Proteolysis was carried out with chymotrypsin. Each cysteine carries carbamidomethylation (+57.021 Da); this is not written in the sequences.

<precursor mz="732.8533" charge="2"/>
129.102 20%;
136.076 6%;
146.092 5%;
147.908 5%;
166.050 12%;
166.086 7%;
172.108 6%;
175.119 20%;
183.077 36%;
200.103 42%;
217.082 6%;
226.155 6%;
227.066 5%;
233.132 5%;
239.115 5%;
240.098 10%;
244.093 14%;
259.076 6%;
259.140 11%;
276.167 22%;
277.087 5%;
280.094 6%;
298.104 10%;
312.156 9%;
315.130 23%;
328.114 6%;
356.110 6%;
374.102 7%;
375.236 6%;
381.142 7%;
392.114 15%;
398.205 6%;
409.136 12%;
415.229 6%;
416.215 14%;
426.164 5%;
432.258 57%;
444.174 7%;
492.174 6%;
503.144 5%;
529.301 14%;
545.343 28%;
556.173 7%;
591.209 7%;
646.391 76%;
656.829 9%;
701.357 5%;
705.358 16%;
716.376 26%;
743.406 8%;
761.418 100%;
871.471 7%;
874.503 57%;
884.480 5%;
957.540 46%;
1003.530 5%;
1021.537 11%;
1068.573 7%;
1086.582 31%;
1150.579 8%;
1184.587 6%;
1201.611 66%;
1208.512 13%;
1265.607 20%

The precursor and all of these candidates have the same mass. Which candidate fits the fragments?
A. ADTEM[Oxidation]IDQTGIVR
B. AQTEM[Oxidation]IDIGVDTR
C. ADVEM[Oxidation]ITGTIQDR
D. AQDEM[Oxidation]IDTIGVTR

Option: D; peptide: AQDEM[Oxidation]IDTIGVTR.

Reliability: confident
Peak annotations:
172.108	a2
175.119	y1
183.077	b2-NH3
200.103	b2
217.082	internal DT
244.093	internal QD
259.076	internal EM[Oxidation]-H2O
259.140	y2-NH3
276.167	y2
277.087	internal EM[Oxidation]
298.104	b3-NH3
315.130	b3
374.102	internal DEM[Oxidation]-H2O
375.236	y3
392.114	internal DEM[Oxidation]
415.229	y4-NH3
426.164	b4-H2O
432.258	y4
444.174	b4
545.343	y5
591.209	b5
646.391	y6
743.406	y7-H2O
761.418	y7
874.503	y8
957.540	y9-CH4SO
1003.530	y9-H2O
1021.537	y9
1086.582	y10-CH4SO
1150.579	y10
1201.611	y11-CH4SO
1265.607	y11